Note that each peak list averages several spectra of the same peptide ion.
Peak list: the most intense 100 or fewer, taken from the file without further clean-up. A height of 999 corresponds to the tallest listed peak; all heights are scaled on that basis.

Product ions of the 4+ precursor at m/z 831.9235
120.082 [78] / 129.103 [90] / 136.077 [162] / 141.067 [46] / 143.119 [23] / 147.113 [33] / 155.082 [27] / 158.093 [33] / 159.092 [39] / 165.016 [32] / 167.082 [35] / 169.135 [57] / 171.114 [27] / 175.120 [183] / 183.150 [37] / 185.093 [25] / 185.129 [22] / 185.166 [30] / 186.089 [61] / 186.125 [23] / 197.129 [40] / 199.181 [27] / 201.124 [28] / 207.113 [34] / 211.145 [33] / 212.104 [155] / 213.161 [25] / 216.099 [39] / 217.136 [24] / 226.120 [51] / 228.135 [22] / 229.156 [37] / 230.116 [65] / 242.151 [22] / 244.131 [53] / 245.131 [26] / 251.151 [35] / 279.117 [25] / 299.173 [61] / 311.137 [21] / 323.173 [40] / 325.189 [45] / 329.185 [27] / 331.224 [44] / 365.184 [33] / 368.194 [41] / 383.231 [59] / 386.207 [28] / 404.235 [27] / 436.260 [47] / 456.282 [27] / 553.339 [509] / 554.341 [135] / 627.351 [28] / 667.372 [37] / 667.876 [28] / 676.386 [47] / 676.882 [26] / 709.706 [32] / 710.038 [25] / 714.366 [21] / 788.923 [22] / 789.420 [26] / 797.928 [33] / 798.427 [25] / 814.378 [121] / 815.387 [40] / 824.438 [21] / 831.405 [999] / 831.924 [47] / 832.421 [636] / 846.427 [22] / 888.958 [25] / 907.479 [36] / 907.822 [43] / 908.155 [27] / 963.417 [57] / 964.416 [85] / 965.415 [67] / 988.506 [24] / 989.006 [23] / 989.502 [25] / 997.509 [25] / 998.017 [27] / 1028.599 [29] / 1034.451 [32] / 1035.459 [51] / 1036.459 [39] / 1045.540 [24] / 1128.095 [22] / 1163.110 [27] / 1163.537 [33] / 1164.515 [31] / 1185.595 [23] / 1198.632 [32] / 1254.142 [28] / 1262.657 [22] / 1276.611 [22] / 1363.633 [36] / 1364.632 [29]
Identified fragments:
ion	m/z
y1+	175.120
imm Y	136.077
b3-H2O+	212.104
imm F	120.082
b3+	230.116
internal VQA	299.173
parent++++	831.924
y11++	676.386
b2-H2O+	141.067
internal PVQ	325.189
y2+	331.224
y25+++ 13C	907.822
y11-H2O++	667.372
y25+++	907.479
y1-NH3+	158.093
y14++	797.928
y22++	1198.632
y11-H2O++ 13C	667.876
y23-NH3++	1254.142
y18++ 13C	998.017
y21++	1163.110
y25+++ 13C2	908.155
y11++ 13C	676.882
y14-NH3++	789.420
y18-H2O++ 13C2	989.502
y16-NH3++	888.958
y18++	997.509
y14++ 13C	798.427
y19-NH3++	1045.540
y18-H2O++	988.506
y18-H2O++ 13C	989.006
y14-H2O++	788.923
y23++	1262.657
y15-H2O++	824.438
y5-NH3+	714.366
Peptide matches:
* GTAYPDPVQAAFIAEQAGADGITVHLREDRR | 90%
Calculated monoisotopic mass: 3323.6647 Da | Share of listed intensity explained: 26% | Backbone bonds with an ion: 10 of 30 | Residues whose order the peaks leave open: G1-A3, Y4-D6, P7-V8, A11-I13, A14-A17, G18-D20, G21-D29

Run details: The sample is from Escherichia coli. The technique used to fragment the peptides was HCD.